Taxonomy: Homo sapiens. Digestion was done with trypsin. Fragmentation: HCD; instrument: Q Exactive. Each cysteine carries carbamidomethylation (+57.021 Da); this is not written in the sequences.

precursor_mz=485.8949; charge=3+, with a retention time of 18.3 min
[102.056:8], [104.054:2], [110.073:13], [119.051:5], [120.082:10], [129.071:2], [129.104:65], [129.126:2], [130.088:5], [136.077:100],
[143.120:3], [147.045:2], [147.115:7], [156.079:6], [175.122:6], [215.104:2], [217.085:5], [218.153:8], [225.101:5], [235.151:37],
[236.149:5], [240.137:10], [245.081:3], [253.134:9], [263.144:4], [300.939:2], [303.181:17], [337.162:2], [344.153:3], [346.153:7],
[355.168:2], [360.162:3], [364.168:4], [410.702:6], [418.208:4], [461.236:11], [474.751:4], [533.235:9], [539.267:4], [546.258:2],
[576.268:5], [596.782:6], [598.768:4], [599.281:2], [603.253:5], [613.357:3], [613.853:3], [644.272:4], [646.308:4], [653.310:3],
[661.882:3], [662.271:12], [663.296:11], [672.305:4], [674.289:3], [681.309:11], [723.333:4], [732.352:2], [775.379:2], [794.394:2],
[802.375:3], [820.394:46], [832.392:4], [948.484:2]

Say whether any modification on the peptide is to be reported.
No modification to report.

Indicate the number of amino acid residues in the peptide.
12 amino acid residues.

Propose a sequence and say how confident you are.
HPEPYGLEDDQR
Match confidence: near certain, 99%

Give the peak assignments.
y1+ (175.122), y2+ (303.181), y3+ (418.208), y4+ (533.235), y6+ (775.379), y7+ (832.392), b3+ (364.168), b6+ (681.309), b7+ (794.394), y5-H2O+ (644.272), b3-H2O+ (346.153), b6-H2O+ (663.296), a6+ (653.310), Imm-E (102.056), Imm-H (110.073), Imm-Y (136.077)